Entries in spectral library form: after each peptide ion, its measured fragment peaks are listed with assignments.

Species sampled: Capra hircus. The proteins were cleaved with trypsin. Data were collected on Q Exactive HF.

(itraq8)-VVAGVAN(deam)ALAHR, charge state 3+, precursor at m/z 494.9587
110.0712 [249] H immonium
129.1020 [149] internal GV-CO
141.0659 [40]
143.1178 [45] internal VA-CO
153.1074 [34]
155.0928 [29]
157.0969 [48] internal GV
157.1339 [40]
158.0925 [62] y1-NH3
159.0759 [89] internal AN(deam)-CO
171.1140 [58] internal VA
175.1188 [436] y1
187.0707 [87] internal AN(deam)
192.1112 [26] y3++
201.1826 [36]
202.1680 [29]
209.1034 [80] internal AH
228.1338 [64] internal VAG
248.6529 [53] y4++
252.1456 [111]
252.1777 [49]
258.1093 [39] internal AN(deam)A
277.1415 [26]
278.1252 [33]
284.1731 [26] y5++
287.6963 [112]
295.1512 [159] y2-NH3
305.2098 [264] tag ion
312.1784 [122] y2
316.2086 [30]
322.1863 [25] internal LAH
323.1816 [27]
341.6845 [38] y6++
343.1977 [32]
366.1871 [81] y3-NH3
376.2840 [284] a1
383.2143 [284] y3
403.2749 [70]
404.2785 [828] b1
475.3495 [103] a2
477.2586 [31]
479.2744 [33] y4-NH3
502.3497 [43]
503.3463 [591] b2
507.3025 [26]
546.3904 [56] a3
550.3080 [51] y5-NH3
551.2961 [26]
567.3361 [590] y5
574.3836 [260] b3
590.3386 [45]
603.4083 [61] a4
630.4073 [77]
631.4053 [999] b4
664.3558 [31]
665.3367 [80] y6-NH3
682.3635 [490] y6
702.4824 [98] a5
730.4752 [106] b5
735.3841 [32]
736.3704 [31] y7-NH3
753.4006 [384] y7
909.4851 [56] y9
980.5305 [25] y10
Certainty: secure, 99%

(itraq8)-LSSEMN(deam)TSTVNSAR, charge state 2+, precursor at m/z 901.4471
112.0869 [29] R-NH3 immonium
139.0866 [26]
141.0919 [99]
143.1075 [34]
145.1007 [70]
147.1091 [127]
149.1168 [36]
158.0927 [45] y1-NH3
159.1043 [47]
163.1113 [36]
171.0765 [28]
175.1191 [210] y1
201.1825 [129]
202.0826 [28] internal NS
203.1838 [112]
205.1910 [48]
219.1929 [50]
221.1946 [50]
223.2008 [23]
229.1298 [26] y2-NH3
246.1567 [42] y2
304.2249 [94]
305.2095 [96]
316.1604 [30] y3-NH3
333.1893 [37] y3
390.2987 [86] a1
418.2927 [332] b1
430.2044 [83] y4-NH3
447.2340 [57] y4
477.3293 [29] a2
487.3133 [49] b2-H2O
505.3258 [68] b2
546.2944 [45] y5
574.3472 [37] b3-H2O
592.3564 [37] b3
647.3458 [34] y6
693.4033 [44] a4
703.3876 [23] b4-H2O
721.3994 [126] b4
734.3791 [74] y7
791.4035 [119]
817.4177 [74] y8-H2O
818.3993 [43] y8-NH3
835.4271 [999] y8
852.4375 [78] b5
861.4099 [42]
892.4417 [22] prec-H2O++
904.4497 [68]
915.4141 [25]
932.4423 [42] y9-H2O
933.4302 [44] y9-NH3
950.4531 [223] y9
967.4667 [95] b6
1081.4943 [120] y10
1210.5443 [39] y11
1297.5667 [80] y12
1366.5878 [35] y13-H2O
1384.6025 [227] y13
1453.6610 [24]
1479.6891 [42]
1497.6880 [235]
1498.6652 [32]
1655.7822 [25]
1659.7838 [24]
Certainty: secure, 99%

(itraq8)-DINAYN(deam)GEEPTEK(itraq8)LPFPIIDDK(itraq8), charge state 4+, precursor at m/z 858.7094
102.0548 [287] E immonium
136.0759 [908] Y immonium
139.0867 [122]
141.0919 [201]
145.1003 [158]
147.1092 [280]
149.1166 [197]
159.1043 [72]
173.0560 [94] internal N(deam)G
181.0982 [78] internal PT-H2O
183.1492 [697] internal LP-CO
187.0718 [70] internal GE
199.1081 [75] internal PT
201.1830 [295]
203.1840 [304]
205.1905 [226]
211.1445 [438] internal LP
217.1334 [267] internal PF-CO
219.1933 [326]
221.1943 [260]
223.2002 [194]
227.4086 [77]
227.4388 [89]
241.0833 [69]
245.1294 [214] internal PF
259.0941 [80]
302.0984 [208] internal N(deam)GE
305.2085 [361] tag ion
359.7027 [86]
380.7267 [229]
388.2816 [103]
420.2358 [907] b1
431.1418 [95] internal N(deam)GEE
439.2598 [74]
451.3144 [595] y1
455.2628 [69] internal LPFP
502.7975 [239] y6++
533.3206 [370] b2
566.3405 [442] y2
647.3607 [846] b3
681.3660 [617] y3
690.3987 [191]
691.3867 [85]
700.3893 [68] b4-H2O
718.4006 [999] b4
760.4446 [255] internal PTEK(itraq8)
794.4529 [480] y4
845.5384 [82]
853.4693 [191] a5
873.5314 [240] internal PTEK(itraq8)L
881.4592 [576] b5
907.5387 [97] y5
996.4859 [336] b6
1004.5876 [371] y6
1036.0295 [146] b13++
1036.5176 [125]
1053.5109 [170] b7
1061.1063 [78] y13++
1092.5585 [100] b14++
1117.6583 [78]
1182.5518 [102] b8
1248.7122 [177] y8
1311.6049 [221] b9
2886.1809 [68]
Certainty: secure, 99%

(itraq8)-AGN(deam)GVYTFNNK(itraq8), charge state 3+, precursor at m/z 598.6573
110.0712 [149]
129.1020 [34] internal GV-CO
136.0757 [999] Y immonium
139.0865 [306]
141.0927 [44]
141.1042 [28]
145.1006 [69]
147.1089 [76]
149.1165 [307]
153.1071 [85]
157.0968 [108] internal GV
159.1037 [40]
163.1117 [34]
175.1195 [41]
183.1134 [34]
184.0968 [29]
192.1022 [41]
192.1581 [32]
201.1819 [172]
202.0858 [43]
203.1841 [115]
205.1901 [415]
217.0967 [31]
219.1929 [96]
221.1280 [159]
221.1935 [59]
223.2008 [345]
230.0805 [68]
237.1231 [42]
247.1088 [77]
249.1250 [41]
262.1197 [43]
265.1191 [62]
288.2036 [89]
305.2063 [181]
323.2187 [29]
326.1343 [49]
376.2432 [279] b1
377.1452 [32]
388.2798 [45]
403.2311 [56]
404.2769 [36]
420.2364 [72]
423.1495 [72]
433.2644 [151] b2
451.3161 [268] y1
461.2957 [40]
548.2906 [327] b3
565.3564 [135] y2
566.3484 [33]
577.3185 [118] a4
604.3074 [38]
605.3130 [675] b4
658.3802 [33]
662.3741 [70] y3-NH3
676.3875 [217] a5
679.3965 [133] y3
704.3803 [532] b5
809.4419 [39] y4-NH3
826.4639 [55] y4
839.4492 [39] a6
867.4420 [139] b6
950.4784 [111] b7-H2O
968.4947 [31] b7
Certainty: secure, 99%

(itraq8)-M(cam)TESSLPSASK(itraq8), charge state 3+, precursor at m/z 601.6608
100.0386 [83]
102.0553 [322] E immonium
110.0715 [118]
133.1607 [89]
139.0867 [102]
145.1004 [181]
147.1086 [210]
157.0970 [253] internal PS-CO
167.0815 [126] internal PS-H2O
171.2370 [113]
171.2617 [87]
171.2906 [85]
181.6181 [606]
185.0926 [217] internal PS
192.3417 [75]
201.1811 [242]
203.1031 [89] internal TE-CO
203.1835 [182]
213.0875 [85] internal TE-H2O
219.1917 [233]
221.1948 [104]
231.0978 [148] internal TE
238.1193 [110]
278.2166 [75]
288.6592 [229]
305.2092 [123] tag ion
353.1780 [218]
381.0722 [71]
387.6897 [131]
396.6960 [100]
397.2372 [228] y5++
422.2021 [100]
451.3146 [316] y1
465.2744 [91] a1
493.2696 [857] b1
503.0823 [71]
538.3502 [384] y2
576.3057 [199] b2-H2O
594.3181 [447] b2
609.3810 [234] y3
695.3751 [109]
696.4160 [544] y4
706.3953 [86]
723.3614 [269] b3
775.4542 [96] y5-H2O
792.3801 [138] b4-H2O
793.4712 [648] y5
869.4265 [763] a5
879.4172 [617] b5-H2O
897.4218 [552] b5
982.5117 [999]
Certainty: probable, 90%

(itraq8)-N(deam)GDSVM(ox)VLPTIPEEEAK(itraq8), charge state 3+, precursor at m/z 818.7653
139.0863 [53]
141.0913 [122]
143.1036 [71]
145.1007 [133]
147.1094 [203]
149.1168 [65]
171.1131 [159] internal PT-CO
175.1190 [127]
181.0974 [575] internal PT-H2O
199.1076 [462] internal PT
201.1819 [204]
203.1836 [208]
205.1906 [85]
219.1167 [95]
219.1920 [183]
221.1941 [127]
223.2007 [53]
227.1024 [251] internal PE
294.1813 [166]
305.2085 [112] tag ion
356.1452 [161] internal PEE
366.6919 [80]
380.6908 [271]
389.6956 [158]
420.2346 [263] b1
451.3139 [340] y1
452.2675 [92]
454.2113 [85]
463.2132 [497]
466.7503 [69]
485.1857 [82] internal PEEE
503.7710 [149] y6++
522.3517 [283] y2
523.3621 [71]
551.3434 [58]
556.2281 [55]
592.2833 [367] b3
593.2957 [74]
651.4032 [127] y3
661.3041 [247] b4-H2O
668.4099 [124]
679.3155 [515] b4
702.3303 [56]
750.3896 [139] a5
760.3721 [260] b5-H2O
777.3873 [58]
778.3843 [969] b5
780.4336 [213] y4
807.4844 [72]
810.4633 [157]
813.4443 [101]
824.5186 [66]
861.4224 [337] b6-CH4SO
909.4807 [91] y5
925.4199 [999] b6
960.4917 [191] b7-CH4SO
996.4908 [127] a7
1006.5306 [692] y6
1024.4880 [596] b7
1073.5603 [116]
1074.5881 [65]
1137.5697 [237] b8
1315.7258 [85]
1317.7045 [166] y9
Certainty: secure, 99%